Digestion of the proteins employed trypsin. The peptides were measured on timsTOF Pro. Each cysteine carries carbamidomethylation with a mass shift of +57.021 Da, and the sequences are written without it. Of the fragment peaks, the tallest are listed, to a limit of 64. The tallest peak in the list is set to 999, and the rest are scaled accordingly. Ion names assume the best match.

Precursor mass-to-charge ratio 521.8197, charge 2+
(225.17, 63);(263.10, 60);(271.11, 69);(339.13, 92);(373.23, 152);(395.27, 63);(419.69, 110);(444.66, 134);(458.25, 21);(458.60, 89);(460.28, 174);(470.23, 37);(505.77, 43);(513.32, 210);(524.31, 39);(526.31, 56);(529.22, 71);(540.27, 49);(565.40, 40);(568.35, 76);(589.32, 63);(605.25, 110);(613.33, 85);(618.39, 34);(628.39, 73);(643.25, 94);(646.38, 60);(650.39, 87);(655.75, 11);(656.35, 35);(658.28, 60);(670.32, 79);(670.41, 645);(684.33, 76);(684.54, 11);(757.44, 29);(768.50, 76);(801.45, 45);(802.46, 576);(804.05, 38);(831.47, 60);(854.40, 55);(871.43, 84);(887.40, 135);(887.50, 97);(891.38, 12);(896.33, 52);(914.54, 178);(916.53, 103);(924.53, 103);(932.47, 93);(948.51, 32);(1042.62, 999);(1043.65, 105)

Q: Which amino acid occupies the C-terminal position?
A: It is lysine (K).

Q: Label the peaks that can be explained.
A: y4 460.28, y6 670.41, y7 801.45, y8 914.54, b3 373.23, parent-NH3++ 513.32, parent 1042.62

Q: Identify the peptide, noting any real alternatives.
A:
#1 KIMPILAEK - probable